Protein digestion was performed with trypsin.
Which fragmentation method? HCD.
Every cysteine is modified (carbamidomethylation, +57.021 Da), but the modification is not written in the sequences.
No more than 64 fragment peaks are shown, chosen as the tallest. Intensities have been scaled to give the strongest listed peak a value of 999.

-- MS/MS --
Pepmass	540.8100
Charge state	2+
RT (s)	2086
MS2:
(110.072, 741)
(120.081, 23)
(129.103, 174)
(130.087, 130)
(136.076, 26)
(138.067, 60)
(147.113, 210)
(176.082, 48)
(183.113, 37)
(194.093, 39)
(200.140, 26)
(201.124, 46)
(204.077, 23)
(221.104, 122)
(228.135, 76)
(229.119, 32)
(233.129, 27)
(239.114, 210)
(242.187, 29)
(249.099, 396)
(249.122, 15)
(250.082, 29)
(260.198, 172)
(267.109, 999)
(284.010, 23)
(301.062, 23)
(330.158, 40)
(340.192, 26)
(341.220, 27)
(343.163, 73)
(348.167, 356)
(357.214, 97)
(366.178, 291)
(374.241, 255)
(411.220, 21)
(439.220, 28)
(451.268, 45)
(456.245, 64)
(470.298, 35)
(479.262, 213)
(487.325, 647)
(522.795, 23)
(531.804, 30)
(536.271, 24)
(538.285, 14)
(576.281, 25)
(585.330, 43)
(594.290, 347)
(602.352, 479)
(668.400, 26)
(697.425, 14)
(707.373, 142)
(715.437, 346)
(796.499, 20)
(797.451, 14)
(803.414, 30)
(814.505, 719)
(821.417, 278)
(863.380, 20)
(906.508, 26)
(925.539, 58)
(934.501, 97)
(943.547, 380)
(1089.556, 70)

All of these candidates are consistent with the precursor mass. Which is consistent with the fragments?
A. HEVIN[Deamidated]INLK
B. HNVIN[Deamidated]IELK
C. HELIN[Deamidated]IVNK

Option: A; peptide: HEVIN[Deamidated]INLK. How many b and y ions match? 15 for A, 5 for B and 5 for C.

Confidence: 99%
Annotated peaks:
ion	m/z
b2+	267.11
imm H	110.07
y7+	814.51
y4+	487.33
y5+	602.35
b2-H2O+	249.10
y8+	943.55
b3-H2O+	348.17
b5+	594.29
y6+	715.44
b3+	366.18
b7+	821.42
y3+	374.24
b4+	479.26
y1+	147.11
a2+	239.11
y1-H2O+	129.10
y2+	260.20
b6+	707.37
y1-NH3+	130.09
b8+	934.50
y3-NH3+	357.21
int. IN	228.14
int. N[Deamidated]IN	343.16
int. IN[Deamidated]IN	456.25
y8-H2O+	925.54
int. EV-CO	201.12
a4+	451.27
y5-NH3+	585.33
y4-NH3+	470.30
int. EV	229.12
prec-H2O++	531.80
b7-H2O+	803.41
y2-H2O+	242.19
int. INL	341.22
int. IN-CO	200.14
a8+	906.51
b5-H2O+	576.28